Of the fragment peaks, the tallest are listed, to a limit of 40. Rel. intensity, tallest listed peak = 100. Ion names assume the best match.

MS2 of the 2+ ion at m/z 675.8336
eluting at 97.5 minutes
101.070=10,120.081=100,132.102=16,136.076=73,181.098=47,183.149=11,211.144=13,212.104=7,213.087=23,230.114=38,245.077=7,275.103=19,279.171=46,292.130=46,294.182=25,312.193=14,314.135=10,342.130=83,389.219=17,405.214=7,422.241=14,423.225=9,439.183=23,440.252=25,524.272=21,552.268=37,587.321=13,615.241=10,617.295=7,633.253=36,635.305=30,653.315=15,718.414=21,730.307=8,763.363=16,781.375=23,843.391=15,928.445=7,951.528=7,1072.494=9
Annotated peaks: 120.08 immonium F, 342.13 int(PDE), 136.08 immonium Y, 292.13 b2, 279.17 y2, 230.11 int(TQ), 552.27 int(PDEPL), 633.25 b5, 294.18 int(PLT-H2O), 440.25 int(PLTQ), 439.18 int(PDEP), 213.09 int(PD), 718.41 y6, 275.10 b2-NH3, 389.22 y3-H2O, 132.10 y1, 843.39 b7, 653.32 int(PDEPLT), 312.19 int(PLT), 587.32 int(PLTQF), 211.14 int(PL), 183.15 int(PL-CO), 615.24 b5-H2O, 101.07 immonium Q, 1072.49 b9, 730.31 b6, 212.10 int(TQ-H2O), 245.08 int(DE)
Leading candidate: YQPDEPLTQFL
Reliability: 99%
Other candidates: none close
PTMs: none; Calculated monoisotopic mass: 1349.6503 Da; Precursor mass error: +1.7 ppm; Matched intensity: 79%; Backbone bonds with an ion: 6 of 10; Source protein: Mannose-1-phosphate guanylyltransferase regulatory subunit alpha (GMPPA, Q96IJ6); Residues: 59-69; Order not shown by the fragments: Y1-Q2, P3-E5, T8-Q9

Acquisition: Species sampled: Homo sapiens. HLA class I immunopeptidome of a patient-derived epithelioid mesothelioma cell line, explored to find candidate tumor antigens (cancer testis antigens, endogenous retrovirus-derived and modified peptides) for vaccines. HLA-I peptides were immunoprecipitated from one cell line and fractionated into 10 pooled RP-HPLC fractions, each analysed by LC-MS/MS. Sample preparation did not include digestion with a protease. Instrument | Orbitrap Fusion.